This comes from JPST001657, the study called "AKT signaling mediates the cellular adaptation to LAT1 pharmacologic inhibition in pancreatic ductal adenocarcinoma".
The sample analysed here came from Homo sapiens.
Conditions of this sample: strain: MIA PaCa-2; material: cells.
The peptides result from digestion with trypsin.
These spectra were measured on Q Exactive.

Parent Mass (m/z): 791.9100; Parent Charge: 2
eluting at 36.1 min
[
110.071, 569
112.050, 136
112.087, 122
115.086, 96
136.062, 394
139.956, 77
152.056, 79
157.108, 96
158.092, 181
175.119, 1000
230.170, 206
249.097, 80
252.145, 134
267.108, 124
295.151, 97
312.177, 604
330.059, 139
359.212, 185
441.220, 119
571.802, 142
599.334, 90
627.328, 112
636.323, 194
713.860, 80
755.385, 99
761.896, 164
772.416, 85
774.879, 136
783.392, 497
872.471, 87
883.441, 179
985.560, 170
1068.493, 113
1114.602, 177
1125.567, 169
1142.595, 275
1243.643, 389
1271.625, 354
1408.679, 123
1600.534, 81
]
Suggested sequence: (tmt)-EREQQIEEHR
How sure: 0.99
Lower-ranked matches: none found
Calculated monoisotopic mass: 1581.8062 Da
Bond coverage: 6 of 9
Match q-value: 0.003
Residues whose order the peaks leave open: E3-Q4, Q5-E7
Fragment matches: 175.119 is y1; 312.177 is y2; 110.071 is imm. H; 783.392 is precursor-NH3²⁺; 1243.643 is a8; 1271.625 is b8; 1142.595 is b7; 230.170 is tag ion; 636.323 is b8²⁺; 359.212 is b1; 158.092 is y1-NH3; 883.441 is b5-NH3; 1114.602 is a7; 1125.567 is b7-NH3; 571.802 is b7²⁺; 267.108 is int EH; 112.087 is imm. R-NH3; 441.220 is y3; 1068.493 is y8; 627.328 is b3-NH3; 755.385 is b4-NH3; 295.151 is y2-NH3; 157.108 is y1-H2O; 772.416 is b4; 249.097 is int EH-H2O